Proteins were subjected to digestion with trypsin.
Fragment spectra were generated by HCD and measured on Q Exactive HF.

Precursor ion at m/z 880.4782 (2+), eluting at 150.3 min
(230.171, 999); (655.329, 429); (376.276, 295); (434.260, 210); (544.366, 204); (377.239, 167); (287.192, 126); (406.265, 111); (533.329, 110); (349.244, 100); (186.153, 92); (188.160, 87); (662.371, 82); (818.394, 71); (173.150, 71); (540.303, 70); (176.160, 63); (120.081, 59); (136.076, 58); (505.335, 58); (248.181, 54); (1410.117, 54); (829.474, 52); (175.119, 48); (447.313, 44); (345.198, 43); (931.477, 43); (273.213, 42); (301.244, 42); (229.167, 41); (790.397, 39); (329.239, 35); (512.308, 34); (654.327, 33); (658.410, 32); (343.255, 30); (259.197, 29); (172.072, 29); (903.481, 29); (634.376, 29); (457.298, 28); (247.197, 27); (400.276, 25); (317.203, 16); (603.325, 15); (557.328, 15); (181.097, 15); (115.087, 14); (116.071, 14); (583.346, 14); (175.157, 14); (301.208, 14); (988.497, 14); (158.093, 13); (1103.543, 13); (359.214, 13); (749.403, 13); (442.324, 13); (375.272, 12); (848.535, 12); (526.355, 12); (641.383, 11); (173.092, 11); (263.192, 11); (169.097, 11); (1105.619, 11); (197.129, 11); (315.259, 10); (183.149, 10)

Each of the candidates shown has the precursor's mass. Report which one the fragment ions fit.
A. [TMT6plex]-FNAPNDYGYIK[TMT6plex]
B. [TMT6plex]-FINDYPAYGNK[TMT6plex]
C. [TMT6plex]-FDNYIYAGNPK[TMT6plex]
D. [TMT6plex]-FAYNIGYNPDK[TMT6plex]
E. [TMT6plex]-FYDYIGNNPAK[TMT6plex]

Option E. Ion types: b and y; matched: 2 for A, 2 for B, 2 for C, 2 for D and 12 for E.

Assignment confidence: 99%
Annotated peaks:
- 120.081: Imm-F
- 136.076: Imm-Y
- 230.171: intact tag
- 349.244: a1
- 376.276: y1
- 377.239: b1
- 447.313: y2
- 512.308: a2
- 526.355: y3-H2O
- 540.303: b2
- 544.366: y3
- 641.383: y4-NH3
- 655.329: b3
- 658.410: y4
- 790.397: a4
- 818.394: b4
- 829.474: y6
- 903.481: a5
- 931.477: b5
- 988.497: b6
- 1105.619: y8